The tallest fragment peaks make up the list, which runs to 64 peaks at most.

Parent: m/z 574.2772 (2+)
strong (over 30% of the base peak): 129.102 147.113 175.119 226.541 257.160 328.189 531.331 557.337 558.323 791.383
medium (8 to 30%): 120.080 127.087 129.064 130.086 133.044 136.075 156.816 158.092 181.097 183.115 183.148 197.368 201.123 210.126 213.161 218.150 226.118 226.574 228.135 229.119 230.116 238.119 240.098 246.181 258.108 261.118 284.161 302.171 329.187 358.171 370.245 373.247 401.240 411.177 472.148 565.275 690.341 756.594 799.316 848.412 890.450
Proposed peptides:
- QEVTDEDIAK [99%]
Chemical formula: C47H78N12O21
Monoisotopic mass: 1146.5404 Da
Matched intensity: 29%
Bond coverage: 5 of 9
Protein match: ATPase with chaperone activity, ATP-binding subunit (Ferpe_0227, H9UA35)
Observed mass: 1146.540 Da
Fragment matches: [(129.10, "y1-H2O"), (130.09, "y1-NH3"), (147.11, "y1"), (201.12, "y2-NH3"), (218.15, "y2"), (230.12, "a2"), (240.10, "b2-H2O"), (258.11, "b2"), (329.19, "a3"), (565.28, "p-H2O²⁺"), (690.34, "y6"), (791.38, "y7"), (799.32, "b7-H2O"), (890.45, "y8")]

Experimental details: organism=Fervidobacterium pennivorans DSM 9078. The sample: strain: DSM 9078; genome: CP003260. Proteins were proteolysed with trypsin. Measurements were performed with Orbitrap Exploris 480 as the instrument.